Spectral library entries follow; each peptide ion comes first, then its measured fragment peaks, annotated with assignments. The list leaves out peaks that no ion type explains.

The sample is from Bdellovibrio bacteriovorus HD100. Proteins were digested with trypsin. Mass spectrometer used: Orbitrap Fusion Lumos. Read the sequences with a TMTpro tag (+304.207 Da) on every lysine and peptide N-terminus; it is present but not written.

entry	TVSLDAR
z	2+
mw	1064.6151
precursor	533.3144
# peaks
175.118 110 (y1+)
229.129 55 (y2-NH3+)
246.155 999 (y2+)
305.214 32 (whole tag)
316.150 17 (internal SLD)
344.156 23 (y3-NH3+)
361.182 16 (y3+)
378.266 11 (a1+)
406.261 97 (b1+)
415.217 12 (internal VSLD)
477.334 15 (a2+)
487.318 12 (b2-H2O+)
505.329 85 (b2+)
524.308 22 (precursor-H2O++)
561.298 20 (y5+)
574.352 42 (b3-H2O+)
592.361 107 (b3+)
660.368 30 (y6+)
677.447 12 (a4+)
705.446 40 (b4+)
820.471 398 (b5+)
ID confidence: high